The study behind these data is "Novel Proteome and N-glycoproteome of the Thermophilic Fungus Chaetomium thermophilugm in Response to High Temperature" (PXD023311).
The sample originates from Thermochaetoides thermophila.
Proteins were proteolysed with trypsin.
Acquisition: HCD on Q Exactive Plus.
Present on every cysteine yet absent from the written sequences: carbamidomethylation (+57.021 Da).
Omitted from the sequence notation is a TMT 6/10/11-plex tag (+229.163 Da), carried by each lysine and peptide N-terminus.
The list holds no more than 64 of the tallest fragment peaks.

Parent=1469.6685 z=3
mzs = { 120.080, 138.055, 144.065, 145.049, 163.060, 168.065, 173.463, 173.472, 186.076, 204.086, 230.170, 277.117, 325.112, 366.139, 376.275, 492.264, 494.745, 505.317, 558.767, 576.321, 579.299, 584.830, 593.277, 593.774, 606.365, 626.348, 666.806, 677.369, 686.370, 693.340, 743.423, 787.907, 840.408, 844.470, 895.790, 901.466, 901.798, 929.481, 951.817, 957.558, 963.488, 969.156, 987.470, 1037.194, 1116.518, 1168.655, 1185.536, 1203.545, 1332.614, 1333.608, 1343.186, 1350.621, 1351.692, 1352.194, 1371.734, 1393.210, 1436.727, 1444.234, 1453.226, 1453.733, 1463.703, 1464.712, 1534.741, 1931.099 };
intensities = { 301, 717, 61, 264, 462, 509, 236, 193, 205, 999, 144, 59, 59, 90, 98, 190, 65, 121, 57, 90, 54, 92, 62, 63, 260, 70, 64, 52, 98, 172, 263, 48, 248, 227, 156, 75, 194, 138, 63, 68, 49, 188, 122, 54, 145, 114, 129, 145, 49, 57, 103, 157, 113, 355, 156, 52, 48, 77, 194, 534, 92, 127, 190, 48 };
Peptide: FDSNFFESFIAPNLTHTEK, glycosylated (about 1705 Da of glycan, composition uncertain) [0.90]
Observed mass: 4405.984 Da
Matched peaks: {"120.080": "immonium F", "138.055": "oxonium HexNAc fragment", "144.065": "oxonium HexNAc fragment", "168.065": "oxonium HexNAc-2H2O", "186.076": "oxonium HexNAc-H2O", "204.086": "oxonium HexNAc", "230.170": "cleaved tag", "277.117": "FE internal", "366.139": "oxonium HexHexNAc", "376.275": "y1", "492.264": "b2", "505.317": "y2", "576.321": "y8-NH3 2+", "579.299": "b3", "584.830": "y8 2+", "606.365": "y3", "693.340": "b4", "743.423": "y4", "840.408": "b5", "844.470": "y5", "901.466": "Y0 3+", "901.798": "Y0 3+ isotope", "957.558": "y6", "969.156": "Y1 3+", "987.470": "b6", "1116.518": "b7", "1168.655": "y8", "1185.536": "b8-H2O", "1203.545": "b8", "1332.614": "b9-H2O", "1333.608": "b9-H2O isotope", "1350.621": "b9", "1351.692": "Y0 2+", "1352.194": "Y0 2+ isotope", "1453.226": "Y1 2+", "1453.733": "Y1 2+ isotope", "1463.703": "b10", "1464.712": "b10 isotope", "1534.741": "b11"}